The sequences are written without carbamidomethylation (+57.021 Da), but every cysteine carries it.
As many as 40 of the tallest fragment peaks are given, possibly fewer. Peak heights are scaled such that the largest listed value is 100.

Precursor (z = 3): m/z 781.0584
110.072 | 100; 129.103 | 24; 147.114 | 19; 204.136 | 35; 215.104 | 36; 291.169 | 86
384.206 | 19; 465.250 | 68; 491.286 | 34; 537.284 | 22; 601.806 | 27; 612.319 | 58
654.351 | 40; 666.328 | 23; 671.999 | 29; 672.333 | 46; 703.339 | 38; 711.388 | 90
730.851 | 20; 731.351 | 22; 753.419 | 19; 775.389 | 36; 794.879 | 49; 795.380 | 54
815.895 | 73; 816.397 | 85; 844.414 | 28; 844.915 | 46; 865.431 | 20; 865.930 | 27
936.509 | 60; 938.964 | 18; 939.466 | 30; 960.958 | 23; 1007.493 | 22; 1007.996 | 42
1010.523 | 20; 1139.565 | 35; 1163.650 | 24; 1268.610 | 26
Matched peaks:
110.07  imm. H
129.10  y(1)-H2O
147.11  y(1)
204.14  y(2)
215.10  b(2)
291.17  y(3)
384.21  int. HFV
465.25  b(4)
491.29  y(5)
537.28  b(9)++
601.81  b(10)++
612.32  b(5)
654.35  y(6)
666.33  b(11)++
672.00  y(17)+++
672.33  y(17)+++ M+1
703.34  y(12)++
711.39  b(6)
730.85  b(12)++
731.35  b(12)++ M+1
753.42  y(7)
775.39  prec-NH3+++
794.88  b(13)++
795.38  b(13)++ M+1
815.90  y(14)++
816.40  y(14)++ M+1
844.41  b(14)++
844.92  b(14)++ M+1
865.43  y(15)++
865.93  y(15)++ M+1
936.51  b(8)
938.96  y(16)++
939.47  y(16)++ M+1
960.96  b(16)-NH3++
1007.49  y(17)++
1008.00  y(17)++ M+1
1010.52  y(9)
1139.57  y(10)
1268.61  y(11)
Best hit: [Acetyl]-ATLHFVPQHEEEQVYSISGK, probability 0.99
PTMs: acetylation on the N-terminus | Molecular formula: C105H157N27O34 | Explained intensity: 98% | Protein match: Ran GTPase-activating protein 1 (RNA1, P11745) | Protein positions: 2-21 | Neutral mass: 2340.153 Da

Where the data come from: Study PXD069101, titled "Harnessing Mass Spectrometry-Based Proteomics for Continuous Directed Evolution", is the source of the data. The biological source of the sample is Saccharomyces cerevisiae. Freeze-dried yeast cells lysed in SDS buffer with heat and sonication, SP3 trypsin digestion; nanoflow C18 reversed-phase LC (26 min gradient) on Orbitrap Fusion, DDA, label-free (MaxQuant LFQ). Experimental condition: method: nano C18 LC, Orbitrap Fusion DDA, label-free. enzyme=trypsin. Note that fragmentation was by HCD.